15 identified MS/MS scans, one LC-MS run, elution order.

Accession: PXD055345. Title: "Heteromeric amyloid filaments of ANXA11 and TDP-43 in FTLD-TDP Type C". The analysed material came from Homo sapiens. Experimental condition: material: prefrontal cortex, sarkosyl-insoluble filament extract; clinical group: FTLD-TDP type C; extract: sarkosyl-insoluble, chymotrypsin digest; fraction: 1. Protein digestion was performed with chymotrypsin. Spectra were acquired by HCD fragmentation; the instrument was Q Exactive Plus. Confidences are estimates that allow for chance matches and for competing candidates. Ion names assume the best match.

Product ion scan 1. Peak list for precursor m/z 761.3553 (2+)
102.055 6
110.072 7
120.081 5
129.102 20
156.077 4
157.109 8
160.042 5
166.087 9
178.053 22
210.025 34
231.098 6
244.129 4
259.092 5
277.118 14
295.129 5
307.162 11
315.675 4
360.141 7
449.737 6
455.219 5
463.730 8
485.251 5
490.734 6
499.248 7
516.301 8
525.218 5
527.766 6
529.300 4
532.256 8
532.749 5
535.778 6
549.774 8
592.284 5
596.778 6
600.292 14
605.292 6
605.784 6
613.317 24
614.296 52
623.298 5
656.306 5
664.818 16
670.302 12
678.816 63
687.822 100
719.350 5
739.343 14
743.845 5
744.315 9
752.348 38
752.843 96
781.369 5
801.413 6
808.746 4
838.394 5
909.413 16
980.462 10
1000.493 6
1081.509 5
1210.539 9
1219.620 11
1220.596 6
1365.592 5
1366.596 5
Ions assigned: p-NH3^2+ at 752.843 | b13^2+ at 678.816 | b12^2+ at 614.296 | p-H2O^2+ at 752.348 | b5 at 613.317 | y2-H2O at 277.118 | b13-NH3^2+ at 670.302 | b10-NH3 at 980.462 | y1 at 166.087 | b11^2+ at 549.774 | b9^2+ at 463.730 | b10^2+ at 499.248 | internal-TEE at 360.141 | b12-H2O^2+ at 605.292 | imm E at 102.055 | internal-TE at 231.098 | b12-NH3^2+ at 605.784 | b10-NH3^2+ at 490.734 | b9-NH3^2+ at 455.219 | imm F at 120.081 | b11-NH3 at 1081.509 | b7-NH3 at 781.369 | internal-EE at 259.092 | y4 at 525.218 | y2 at 295.129 | y13 isotope at 1366.596 | y13 at 1365.592 | b8-NH3 at 838.394 | internal-AAT at 244.129
Assignment: RGQRDNAGAATEEF - confident
Error: -0.5 ppm; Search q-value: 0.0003; Taxon: Homo sapiens

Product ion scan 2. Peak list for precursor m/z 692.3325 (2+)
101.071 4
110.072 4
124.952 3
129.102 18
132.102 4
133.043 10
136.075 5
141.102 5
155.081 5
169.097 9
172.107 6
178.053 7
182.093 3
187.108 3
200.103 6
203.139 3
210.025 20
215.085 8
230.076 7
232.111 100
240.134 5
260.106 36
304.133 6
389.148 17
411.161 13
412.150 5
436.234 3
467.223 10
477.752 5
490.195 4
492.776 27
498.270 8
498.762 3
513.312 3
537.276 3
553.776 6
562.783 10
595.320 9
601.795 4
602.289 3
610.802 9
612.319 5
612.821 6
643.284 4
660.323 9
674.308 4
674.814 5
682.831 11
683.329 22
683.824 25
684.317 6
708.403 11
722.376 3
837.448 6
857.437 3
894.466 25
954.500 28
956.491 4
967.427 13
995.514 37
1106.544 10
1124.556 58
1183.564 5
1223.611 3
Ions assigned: a2 at 232.111 | y9 at 1124.556 | y8 at 995.514 | b2 at 260.106 | p-NH3^2+ at 683.824 | y7 at 894.466 | p-H2O^2+ at 683.329 | b3 at 389.148 | y5 at 708.403 | y9^2+ at 562.783 | a1 at 133.043 | y9-H2O at 1106.544 | y3 at 467.223 | y4 at 595.320 | y6 at 837.448 | y10^2+ isotope at 612.821 | y9-H2O^2+ at 553.776 | imm Y at 136.075 | y10^2+ at 612.319 | b10^2+ at 601.795 | b4 at 490.195 | b9^2+ at 537.276
Assignment: C(cam)VETGEIKREY - confident
Error: +0.3 ppm; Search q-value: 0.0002; Taxon: Homo sapiens

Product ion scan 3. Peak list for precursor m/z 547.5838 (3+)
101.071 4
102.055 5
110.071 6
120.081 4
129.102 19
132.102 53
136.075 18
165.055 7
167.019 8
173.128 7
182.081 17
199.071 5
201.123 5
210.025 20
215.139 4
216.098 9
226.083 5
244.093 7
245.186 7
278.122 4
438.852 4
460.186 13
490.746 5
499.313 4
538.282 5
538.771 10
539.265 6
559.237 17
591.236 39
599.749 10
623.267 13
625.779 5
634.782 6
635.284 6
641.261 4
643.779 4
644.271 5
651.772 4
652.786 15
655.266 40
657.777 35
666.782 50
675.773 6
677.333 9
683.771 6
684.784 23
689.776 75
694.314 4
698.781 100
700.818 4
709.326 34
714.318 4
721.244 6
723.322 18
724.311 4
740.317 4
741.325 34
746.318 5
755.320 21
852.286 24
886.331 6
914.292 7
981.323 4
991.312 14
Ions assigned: b11^2+ at 698.781 | b11-H2O^2+ at 689.776 | y1 at 132.102 | b10^2+ at 655.266 | b9^2+ at 591.236 | b12^2+ at 755.320 | y2 at 245.186 | b12-H2O^2+ at 746.318 | imm E at 102.055 | imm Q at 101.071
Assignment: RSM(ox)M(ox)QDREDQSIL - probable
Error: +0.1 ppm; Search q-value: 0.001; Taxon: Homo sapiens

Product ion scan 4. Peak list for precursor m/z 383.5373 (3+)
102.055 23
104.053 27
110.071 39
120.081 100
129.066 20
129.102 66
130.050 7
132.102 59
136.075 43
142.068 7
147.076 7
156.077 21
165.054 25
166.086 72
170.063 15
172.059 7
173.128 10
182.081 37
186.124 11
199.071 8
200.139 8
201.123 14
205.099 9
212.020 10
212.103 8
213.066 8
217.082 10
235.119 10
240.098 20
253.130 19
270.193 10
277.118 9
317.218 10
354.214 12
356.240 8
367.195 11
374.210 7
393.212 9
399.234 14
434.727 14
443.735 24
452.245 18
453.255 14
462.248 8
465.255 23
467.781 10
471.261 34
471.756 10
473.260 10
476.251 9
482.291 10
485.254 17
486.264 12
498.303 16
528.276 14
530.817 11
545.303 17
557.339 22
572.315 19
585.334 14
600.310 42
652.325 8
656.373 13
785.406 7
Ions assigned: y1 at 132.102 | imm M at 104.053 | b7^2+ at 443.735 | imm E at 102.055 | b4 at 528.276 | b7-H2O^2+ at 434.727 | b3 at 399.234 | b5 at 656.373 | b2 at 270.193 | b6^2+ at 393.212 | b6 at 785.406
Assignment: RLEEKETML - confident
Error: -0.6 ppm; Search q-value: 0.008; Taxon: Homo sapiens

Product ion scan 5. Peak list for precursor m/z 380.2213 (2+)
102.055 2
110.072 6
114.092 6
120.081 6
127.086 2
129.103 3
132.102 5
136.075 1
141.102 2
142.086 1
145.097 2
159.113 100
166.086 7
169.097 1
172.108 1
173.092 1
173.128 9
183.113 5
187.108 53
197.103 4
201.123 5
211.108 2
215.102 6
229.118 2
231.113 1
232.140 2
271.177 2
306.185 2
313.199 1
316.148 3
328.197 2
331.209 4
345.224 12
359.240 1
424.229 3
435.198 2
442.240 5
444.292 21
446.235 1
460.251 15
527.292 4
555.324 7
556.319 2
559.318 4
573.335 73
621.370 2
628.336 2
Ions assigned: a2 at 159.113 | y5 at 573.335 | b2 at 187.108 | y4 at 444.292 | y3 at 345.224 | y5-H2O at 555.324 | y1-H2O at 114.092 | internal-VE-CO at 201.123 | y1 at 132.102 | internal-EVGR at 442.240 | b3 at 316.148 | imm E at 102.055 | internal-VE at 229.118 | b6 at 628.336 | internal-VE-H2O at 211.108 | y3-NH3 at 328.197 | y2-NH3 at 271.177 | b2-H2O at 169.097 | internal-VGR at 313.199
Assignment: SVEVGRL - probable
Error: -0.8 ppm; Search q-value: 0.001

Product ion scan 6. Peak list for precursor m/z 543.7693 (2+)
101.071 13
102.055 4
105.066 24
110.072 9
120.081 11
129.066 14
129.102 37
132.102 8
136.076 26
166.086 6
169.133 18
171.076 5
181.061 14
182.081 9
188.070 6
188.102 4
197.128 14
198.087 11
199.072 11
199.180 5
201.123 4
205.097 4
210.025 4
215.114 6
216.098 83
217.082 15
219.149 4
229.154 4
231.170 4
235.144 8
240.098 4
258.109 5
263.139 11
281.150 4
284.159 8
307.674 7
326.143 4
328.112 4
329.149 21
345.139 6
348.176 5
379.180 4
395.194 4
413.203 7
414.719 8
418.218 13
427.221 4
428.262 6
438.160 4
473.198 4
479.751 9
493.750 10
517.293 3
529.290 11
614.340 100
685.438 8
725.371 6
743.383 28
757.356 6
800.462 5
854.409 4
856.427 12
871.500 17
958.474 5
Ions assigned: y5 at 614.340 | b3 at 216.098 | y6 at 743.383 | internal-PV-CO at 169.133 | internal-PV at 197.128 | b2 at 129.066 | a2 at 101.071 | y3 at 418.218 | b3-H2O at 198.087 | y5^2+ at 307.674 | internal-SQE at 345.139 | y6-H2O at 725.371 | internal-QE at 258.109 | y8 at 958.474 | y7-H2O^2+ at 427.221 | b4-H2O at 326.143 | imm E at 102.055 | y7-NH3 at 854.409 | b5 at 473.198 | a3 at 188.102 | internal-QE-H2O at 240.098 | y1 at 205.097 | y4 at 517.293
Assignment: GASQEPVGRW - confident
Error: -1.3 ppm; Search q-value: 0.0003; Taxon: Homo sapiens
Looks chimeric with: SQADARQVVL (2+, m/z 543.80): y1 at 132.102 | y2 at 231.170 | y6 at 685.438 | b7 at 757.356 | y7 at 800.462 | b8 at 856.427 | y8 at 871.500

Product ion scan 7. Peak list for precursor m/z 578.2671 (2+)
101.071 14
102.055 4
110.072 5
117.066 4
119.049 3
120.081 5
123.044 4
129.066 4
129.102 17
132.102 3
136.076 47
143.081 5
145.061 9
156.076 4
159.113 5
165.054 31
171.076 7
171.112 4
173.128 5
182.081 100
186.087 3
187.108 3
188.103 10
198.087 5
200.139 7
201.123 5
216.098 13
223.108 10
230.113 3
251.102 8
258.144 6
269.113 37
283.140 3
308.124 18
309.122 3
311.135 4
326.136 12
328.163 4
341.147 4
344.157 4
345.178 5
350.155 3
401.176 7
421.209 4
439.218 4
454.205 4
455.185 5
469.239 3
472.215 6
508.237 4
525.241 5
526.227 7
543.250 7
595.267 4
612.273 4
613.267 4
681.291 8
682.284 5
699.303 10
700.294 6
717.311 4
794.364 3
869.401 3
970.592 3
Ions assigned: y1 at 182.081 | imm Y at 136.076 | y2 at 269.113 | y3-H2O at 308.124 | imm Q at 101.071 | b2 at 216.098 | y3 at 326.136 | a2 at 188.103 | b8-H2O at 699.303 | internal-GS at 145.061 | y2-H2O at 251.102 | b6 at 543.250 | b6-NH3 at 526.227 | b4 at 401.176 | internal-SLG at 258.144 | b5 at 472.215 | b8-NH3 at 700.294 | internal-SL-CO at 173.128 | internal-SL at 201.123 | internal-SSLG at 345.178 | b5-NH3 at 455.185 | internal-AA at 143.081 | b6-H2O at 525.241 | b2-H2O at 198.087 | internal-GS-CO at 117.066 | b7-H2O at 612.273 | y6-H2O at 595.267 | y5-H2O at 508.237 | internal-GA at 129.066 | b3 at 344.157 | b5-H2O at 454.205 | internal-QGAA at 328.163 | y4-H2O at 421.209 | b8 at 717.311 | internal-LG at 171.112 | y4 at 439.218 | internal-QG at 186.087 | internal-TQ at 230.113 | b10-H2O at 869.401 | y9-H2O at 794.364
Assignment: NTQGAASSLGSY - confident
Error: -0.6 ppm; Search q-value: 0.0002; Taxon: Homo sapiens

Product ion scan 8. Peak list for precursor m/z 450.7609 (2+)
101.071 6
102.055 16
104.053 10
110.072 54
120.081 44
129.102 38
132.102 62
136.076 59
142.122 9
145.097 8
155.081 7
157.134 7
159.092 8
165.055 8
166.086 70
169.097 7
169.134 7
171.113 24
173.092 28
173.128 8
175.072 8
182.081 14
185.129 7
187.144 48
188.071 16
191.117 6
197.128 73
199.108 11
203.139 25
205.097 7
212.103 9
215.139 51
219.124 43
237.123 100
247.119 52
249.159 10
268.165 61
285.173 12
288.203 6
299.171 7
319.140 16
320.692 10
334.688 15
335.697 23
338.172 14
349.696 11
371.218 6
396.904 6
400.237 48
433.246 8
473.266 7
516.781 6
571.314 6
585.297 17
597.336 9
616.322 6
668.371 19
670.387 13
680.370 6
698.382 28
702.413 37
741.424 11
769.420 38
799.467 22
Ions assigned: y1 at 132.102 | y7^2+ at 400.237 | b7 at 769.420 | y6 at 702.413 | b6 at 698.382 | y2 at 203.139 | a2 at 171.113 | y7 at 799.467 | internal-PTRELA at 668.371 | b5 at 585.297 | imm E at 102.055 | a6 at 670.387 | b2 at 199.108 | a7 at 741.424 | b6^2+ at 349.696 | internal-PTREL at 597.336 | y2-H2O at 185.129 | b6-H2O at 680.370
Assignment: TPTRELAL - probable or TPTRELAI - unlikely
Mass alone cannot separate the I and L versions.
Error: -0.4 ppm; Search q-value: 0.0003

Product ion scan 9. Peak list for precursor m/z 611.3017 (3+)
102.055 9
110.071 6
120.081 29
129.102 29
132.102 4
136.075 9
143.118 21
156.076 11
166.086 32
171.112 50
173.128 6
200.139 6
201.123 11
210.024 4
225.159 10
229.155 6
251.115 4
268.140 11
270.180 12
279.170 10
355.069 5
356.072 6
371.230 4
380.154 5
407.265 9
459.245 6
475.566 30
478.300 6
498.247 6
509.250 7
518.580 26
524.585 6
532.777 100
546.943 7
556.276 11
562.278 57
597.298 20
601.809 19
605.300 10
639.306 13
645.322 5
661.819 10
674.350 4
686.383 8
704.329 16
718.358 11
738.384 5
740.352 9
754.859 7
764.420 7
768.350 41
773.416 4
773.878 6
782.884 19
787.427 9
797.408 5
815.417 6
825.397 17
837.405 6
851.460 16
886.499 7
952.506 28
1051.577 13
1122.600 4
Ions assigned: y9^2+ at 532.777 | b6 at 768.350 | y1 at 166.086 | imm F at 120.081 | y10^2+ at 597.298 | y13^2+ at 782.884 | b14-NH3^2+ at 825.397 | b12-NH3^2+ at 704.329 | b5 at 639.306 | b2 at 268.140 | y12^2+ at 718.358 | y2 at 279.170 | p-H2O^3+ at 605.300 | y11^2+ at 661.819 | imm E at 102.055 | a6 at 740.352 | b8^2+ at 498.247 | y7 at 837.405 | y13-H2O^2+ at 773.878 | b3-NH3 at 380.154 | b2-NH3 at 251.115
Assignment: (pyro)-QRELEEARASRDEIF - confident
Error: -1.5 ppm; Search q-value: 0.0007; Taxon: Homo sapiens
Looks chimeric with: VAVTSTNAAKIF (2+, m/z 611.34): b2 at 171.112 | b3 at 270.180 | b4 at 371.230 | y3 at 407.265 | y4 at 478.300 | y8 at 851.460 | y9 at 952.506 | y10 at 1051.577

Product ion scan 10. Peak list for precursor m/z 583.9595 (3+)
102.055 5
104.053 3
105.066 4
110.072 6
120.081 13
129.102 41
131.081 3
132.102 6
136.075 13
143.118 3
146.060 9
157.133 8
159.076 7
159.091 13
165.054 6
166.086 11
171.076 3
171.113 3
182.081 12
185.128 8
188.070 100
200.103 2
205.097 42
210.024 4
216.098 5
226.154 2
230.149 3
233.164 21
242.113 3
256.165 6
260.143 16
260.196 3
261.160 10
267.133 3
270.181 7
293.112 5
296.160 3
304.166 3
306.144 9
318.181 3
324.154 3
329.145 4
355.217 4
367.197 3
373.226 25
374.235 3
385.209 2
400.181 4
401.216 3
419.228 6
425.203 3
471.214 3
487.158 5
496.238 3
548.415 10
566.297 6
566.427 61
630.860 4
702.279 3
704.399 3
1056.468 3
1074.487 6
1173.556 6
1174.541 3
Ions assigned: y1 at 205.097 | b3 at 373.226 | b2 at 260.143 | imm W at 159.091 | b3-H2O at 355.217 | y2 at 304.166 | imm M at 104.053
Assignment: MKIPC(cam)NDSKITSAVW - probable
Error: -1.3 ppm; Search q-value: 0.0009; Taxon: Homo sapiens

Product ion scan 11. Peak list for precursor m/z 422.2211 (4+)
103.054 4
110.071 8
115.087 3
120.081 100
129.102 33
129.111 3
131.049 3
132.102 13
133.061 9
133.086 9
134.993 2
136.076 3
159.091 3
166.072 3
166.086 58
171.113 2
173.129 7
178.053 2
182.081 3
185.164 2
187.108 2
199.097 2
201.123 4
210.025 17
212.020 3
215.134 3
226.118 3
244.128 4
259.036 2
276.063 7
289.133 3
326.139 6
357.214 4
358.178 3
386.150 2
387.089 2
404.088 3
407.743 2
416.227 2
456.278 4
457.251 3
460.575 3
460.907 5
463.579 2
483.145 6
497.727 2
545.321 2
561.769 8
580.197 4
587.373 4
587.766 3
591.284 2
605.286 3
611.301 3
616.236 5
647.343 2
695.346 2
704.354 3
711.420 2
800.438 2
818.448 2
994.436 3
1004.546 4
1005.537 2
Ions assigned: imm F at 120.081 | y1 at 166.086 | imm H at 110.071 | b9^2+ at 561.769 | b2 at 276.063 | internal-SI-CO at 173.129 | b5 at 616.236 | internal-SI at 201.123 | b8 at 994.436 | internal-C(cam)K at 289.133 | b12^2+ at 704.354 | b10^2+ at 611.301 | internal-VS at 187.108 | b8^2+ at 497.727 | b12-H2O^2+ at 695.346 | internal-PDQHL at 591.284 | b3-H2O at 386.150
Assignment: DC(cam)KPDQHLKVVSIF - confident
Error: -3.2 ppm; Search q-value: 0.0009; Taxon: Homo sapiens

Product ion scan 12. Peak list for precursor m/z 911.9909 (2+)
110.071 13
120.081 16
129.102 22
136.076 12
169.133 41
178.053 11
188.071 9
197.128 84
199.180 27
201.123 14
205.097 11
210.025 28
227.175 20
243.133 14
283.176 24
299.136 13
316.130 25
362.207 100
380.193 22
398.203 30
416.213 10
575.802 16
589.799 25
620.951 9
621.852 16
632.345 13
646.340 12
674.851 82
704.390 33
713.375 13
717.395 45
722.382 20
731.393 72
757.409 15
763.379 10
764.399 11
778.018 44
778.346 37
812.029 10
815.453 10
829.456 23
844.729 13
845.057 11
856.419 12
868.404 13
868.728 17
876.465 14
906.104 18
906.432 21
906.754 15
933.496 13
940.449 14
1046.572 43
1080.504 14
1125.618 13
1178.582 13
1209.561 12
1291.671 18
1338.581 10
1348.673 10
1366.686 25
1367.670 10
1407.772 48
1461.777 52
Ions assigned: y3 at 362.207 | internal-PV at 197.128 | b15^2+ at 674.851 | b16^2+ at 731.393 | b16 at 1461.777 | y14 at 1407.772 | internal-PV-CO at 169.133 | y14^2+ at 704.390 | b5-H2O at 398.203 | b13^2+ at 589.799 | internal-PGK at 283.176 | b18^2+ at 829.456 | a2 at 129.102 | b16-H2O^2+ at 722.382 | b14 at 1291.671 | imm F at 120.081 | imm H at 110.071 | b13 at 1178.582 | b14^2+ at 646.340 | b5 at 416.213
Assignment: VGGTTPGKGGQTHLGLPVF - probable
Error: -3.6 ppm; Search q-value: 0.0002; Taxon: Homo sapiens

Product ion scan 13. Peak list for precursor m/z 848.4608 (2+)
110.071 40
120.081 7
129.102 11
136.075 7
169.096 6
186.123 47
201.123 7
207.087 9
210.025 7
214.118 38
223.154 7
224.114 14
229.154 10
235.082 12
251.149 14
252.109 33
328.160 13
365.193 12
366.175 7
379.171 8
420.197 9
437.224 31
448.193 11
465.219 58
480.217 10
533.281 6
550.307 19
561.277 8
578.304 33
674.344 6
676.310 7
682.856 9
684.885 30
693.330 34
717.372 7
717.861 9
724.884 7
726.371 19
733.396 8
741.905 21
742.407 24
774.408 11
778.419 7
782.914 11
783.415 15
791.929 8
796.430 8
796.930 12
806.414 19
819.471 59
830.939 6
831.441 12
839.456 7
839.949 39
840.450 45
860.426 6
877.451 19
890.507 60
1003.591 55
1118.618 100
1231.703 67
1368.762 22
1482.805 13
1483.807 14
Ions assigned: y10 at 1118.618 | y11 at 1231.703 | y8 at 890.507 | y7 at 819.471 | b4 at 465.219 | y9 at 1003.591 | a2 at 186.123 | p-NH3^2+ isotope at 840.450 | imm H at 110.071 | p-NH3^2+ at 839.949 | b2 at 214.118 | b6 at 693.330 | b5 at 578.304 | internal-NH at 252.109 | a4 at 437.224 | y12^2+ at 684.885 | y13^2+ isotope at 742.407 | y12 at 1368.762 | y13^2+ at 741.905 | b8 at 877.451 | a5 at 550.307 | b13^2+ at 726.371 | b7 at 806.414 | b14^2+ isotope at 783.415 | internal-NH-CO at 224.114 | y13 isotope at 1483.807 | internal-HL at 251.149 | b3 at 328.160 | y13 at 1482.805 | internal-NHL at 365.193 | b14^2+ at 782.914 | b14-NH3^2+ at 774.408 | b4-NH3 at 448.193 | internal-NHLD at 480.217 | b13-NH3^2+ at 717.861 | b12^2+ at 682.856 | y13-NH3^2+ at 733.396 | b5-NH3 at 561.277 | a7 at 778.419 | b6-NH3 at 676.310 | internal-HLD at 366.175 | imm Y at 136.075 | internal-SI at 201.123 | internal-HL-CO at 223.154 | p-H2O^2+ at 839.456 | b13-H2O^2+ at 717.372 | b8-NH3 at 860.426 | internal-AP at 169.096 | b12-NH3^2+ at 674.344
Assignment: NVNHLDIAPRYASIL - confident
Error: -2.0 ppm; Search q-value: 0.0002

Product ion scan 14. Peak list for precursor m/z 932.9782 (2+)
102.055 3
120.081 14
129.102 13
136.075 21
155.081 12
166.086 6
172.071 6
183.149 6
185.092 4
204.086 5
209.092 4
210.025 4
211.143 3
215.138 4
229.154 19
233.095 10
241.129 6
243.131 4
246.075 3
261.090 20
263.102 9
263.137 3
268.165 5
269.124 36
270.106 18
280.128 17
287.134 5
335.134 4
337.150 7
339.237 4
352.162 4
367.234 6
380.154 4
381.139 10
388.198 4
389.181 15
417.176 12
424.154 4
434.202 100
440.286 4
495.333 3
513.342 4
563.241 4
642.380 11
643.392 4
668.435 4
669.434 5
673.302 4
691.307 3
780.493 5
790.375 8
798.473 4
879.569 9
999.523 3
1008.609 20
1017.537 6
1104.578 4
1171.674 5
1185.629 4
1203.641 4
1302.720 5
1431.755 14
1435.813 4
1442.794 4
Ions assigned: y4 at 434.202 | internal-PGN at 269.124 | imm Y at 136.075 | b2 at 261.090 | y2 at 280.128 | b13 at 1431.755 | imm F at 120.081 | y4-NH3 at 417.176 | internal-PG at 155.081 | a2 at 233.095 | y2-NH3 at 263.102 | b7 at 790.375 | y3 at 337.150 | y1 at 166.086 | internal-PLGV at 367.234 | b9 at 1017.537 | internal-PL-CO at 183.149 | internal-GN at 172.071 | internal-PLG at 268.165 | b12 at 1302.720 | b11-H2O at 1185.629 | y5 at 563.241 | b11 at 1203.641 | b6-H2O at 673.302 | b10 at 1104.578 | b3 at 424.154 | b6 at 691.307 | a1 at 102.055 | internal-PL at 211.143 | b9-H2O at 999.523
Assignment: EMYPLGVKVSVVEPGNF - confident
Error: -1.2 ppm; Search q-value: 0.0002; Taxon: Homo sapiens

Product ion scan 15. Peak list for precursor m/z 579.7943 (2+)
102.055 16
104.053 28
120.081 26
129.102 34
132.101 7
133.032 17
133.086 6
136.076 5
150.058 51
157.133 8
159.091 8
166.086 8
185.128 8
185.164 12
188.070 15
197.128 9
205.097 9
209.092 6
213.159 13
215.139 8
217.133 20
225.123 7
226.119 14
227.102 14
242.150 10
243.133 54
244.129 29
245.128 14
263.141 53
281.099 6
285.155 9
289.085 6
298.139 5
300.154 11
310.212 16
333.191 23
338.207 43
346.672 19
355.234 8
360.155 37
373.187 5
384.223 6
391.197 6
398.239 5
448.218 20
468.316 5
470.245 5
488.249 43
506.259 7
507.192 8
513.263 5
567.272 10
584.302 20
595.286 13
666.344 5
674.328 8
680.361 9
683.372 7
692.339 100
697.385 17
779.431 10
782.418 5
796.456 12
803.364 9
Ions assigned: y5 at 692.339 | internal-PFDK at 488.249 | b3 at 338.207 | internal-PFD at 360.155 | imm F at 120.081 | y2 at 333.191 | y3 at 448.218 | y5^2+ at 346.672 | imm E at 102.055 | a3 at 310.212 | y4 at 595.286 | a2 at 197.128 | y1 at 205.097 | y6-H2O at 803.364 | imm W at 159.091 | y5-H2O at 674.328 | b2 at 225.123 | internal-FDK at 391.197
Assignment: (pyro)-QLLEPFDKW - confident
Error: -1.4 ppm; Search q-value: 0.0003; Taxon: Homo sapiens